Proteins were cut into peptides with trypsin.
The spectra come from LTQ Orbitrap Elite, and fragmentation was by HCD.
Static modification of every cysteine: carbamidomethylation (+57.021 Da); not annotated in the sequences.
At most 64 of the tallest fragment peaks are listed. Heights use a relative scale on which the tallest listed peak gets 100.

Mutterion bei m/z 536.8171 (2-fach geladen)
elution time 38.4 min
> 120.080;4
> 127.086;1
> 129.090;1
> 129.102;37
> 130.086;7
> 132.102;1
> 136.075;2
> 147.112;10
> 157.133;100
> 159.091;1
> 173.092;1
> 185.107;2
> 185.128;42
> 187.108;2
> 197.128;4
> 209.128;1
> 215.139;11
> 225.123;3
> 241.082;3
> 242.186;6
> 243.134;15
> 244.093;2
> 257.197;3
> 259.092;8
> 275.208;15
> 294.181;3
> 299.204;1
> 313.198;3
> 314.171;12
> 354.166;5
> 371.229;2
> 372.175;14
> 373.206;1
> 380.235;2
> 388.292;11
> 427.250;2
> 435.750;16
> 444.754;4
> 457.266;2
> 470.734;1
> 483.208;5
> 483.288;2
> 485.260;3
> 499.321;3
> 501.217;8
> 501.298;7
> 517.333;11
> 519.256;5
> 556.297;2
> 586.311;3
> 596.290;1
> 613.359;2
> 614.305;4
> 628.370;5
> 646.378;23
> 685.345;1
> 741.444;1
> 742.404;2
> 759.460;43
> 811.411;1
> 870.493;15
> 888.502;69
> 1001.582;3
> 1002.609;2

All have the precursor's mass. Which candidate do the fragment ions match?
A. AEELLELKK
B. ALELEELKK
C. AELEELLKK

Candidate B: ALELEELKK.

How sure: 99%
Annotated peaks: 129.10 -> y1-H2O | 130.09 -> y1-NH3 | 147.11 -> y1 | 157.13 -> a2 | 185.13 -> b2 | 215.14 -> internal LE-CO | 225.12 -> internal LE-H2O | 241.08 -> internal EE-H2O | 242.19 -> internal LK | 243.13 -> internal LE | 257.20 -> y2-H2O | 259.09 -> internal EE | 275.21 -> y2 | 314.17 -> b3 | 354.17 -> internal ELE-H2O | 371.23 -> y6-H2O^2+ | 372.18 -> internal ELE | 380.24 -> y6^2+ | 388.29 -> y3 | 427.25 -> b4 | 435.75 -> y7-H2O^2+ | 444.75 -> y7^2+ | 485.26 -> internal LELE | 499.32 -> y4-H2O | 501.22 -> internal ELEE | 501.30 -> y8^2+ | 517.33 -> y4 | 556.30 -> b5 | 628.37 -> y5-H2O | 646.38 -> y5 | 685.35 -> b6 | 741.44 -> y6-H2O | 759.46 -> y6 | 870.49 -> y7-H2O | 888.50 -> y7 | 1001.58 -> y8